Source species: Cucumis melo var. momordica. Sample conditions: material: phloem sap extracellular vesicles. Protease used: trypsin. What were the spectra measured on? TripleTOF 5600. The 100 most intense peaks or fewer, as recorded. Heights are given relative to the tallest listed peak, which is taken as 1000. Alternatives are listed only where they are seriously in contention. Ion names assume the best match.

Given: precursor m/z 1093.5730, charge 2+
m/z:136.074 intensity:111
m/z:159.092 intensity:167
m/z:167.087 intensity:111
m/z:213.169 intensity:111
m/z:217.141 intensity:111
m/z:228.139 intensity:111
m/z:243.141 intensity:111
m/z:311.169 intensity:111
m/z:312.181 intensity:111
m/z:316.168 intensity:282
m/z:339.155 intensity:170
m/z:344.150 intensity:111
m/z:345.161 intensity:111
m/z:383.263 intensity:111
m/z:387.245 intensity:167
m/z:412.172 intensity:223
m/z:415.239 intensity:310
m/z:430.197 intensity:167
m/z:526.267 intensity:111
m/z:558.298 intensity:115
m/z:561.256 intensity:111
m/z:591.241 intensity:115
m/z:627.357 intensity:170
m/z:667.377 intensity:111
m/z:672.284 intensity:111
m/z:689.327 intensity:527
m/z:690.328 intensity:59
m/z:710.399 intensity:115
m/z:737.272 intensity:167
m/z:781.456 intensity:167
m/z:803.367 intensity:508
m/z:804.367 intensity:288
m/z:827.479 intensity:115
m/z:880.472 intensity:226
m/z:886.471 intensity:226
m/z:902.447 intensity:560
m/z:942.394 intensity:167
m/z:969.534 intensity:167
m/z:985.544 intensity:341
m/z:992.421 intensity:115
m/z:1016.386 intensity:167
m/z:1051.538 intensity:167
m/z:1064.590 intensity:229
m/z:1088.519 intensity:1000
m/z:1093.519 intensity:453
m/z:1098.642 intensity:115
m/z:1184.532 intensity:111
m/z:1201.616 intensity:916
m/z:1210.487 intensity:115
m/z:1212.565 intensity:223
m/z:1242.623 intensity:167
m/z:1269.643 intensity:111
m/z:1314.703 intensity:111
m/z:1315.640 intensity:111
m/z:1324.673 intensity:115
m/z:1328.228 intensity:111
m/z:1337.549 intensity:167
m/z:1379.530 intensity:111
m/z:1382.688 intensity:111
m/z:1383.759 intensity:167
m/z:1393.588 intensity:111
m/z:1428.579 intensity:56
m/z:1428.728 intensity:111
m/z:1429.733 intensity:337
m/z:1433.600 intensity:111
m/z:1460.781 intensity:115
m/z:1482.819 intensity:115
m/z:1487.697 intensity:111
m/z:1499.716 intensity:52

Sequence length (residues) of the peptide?
Number of residues: 19.

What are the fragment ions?
y_6 = 689.33; y_7 +N = 803.37; y_8 +V = 902.45; y_9 +W = 1088.52; y_10 +L = 1201.62; y_11 +I = 1314.70; y_12 +N = 1428.73; y_15++ +LET = 886.47; b_3 +MLA = 316.17; b_4 +V = 415.24; b_9 = 985.54; b_10 +L = 1098.64; b_12 +WV = 1383.76; a_2 = 217.14; a_4 = 387.25; immonium W = 159.09; y_6 13C = 690.33; y_7 13C = 804.37

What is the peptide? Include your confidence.
MLAVLETNILWVNPDC(cam)GLK 0.99

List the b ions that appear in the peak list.
b3, b4, b9, b10 and b12.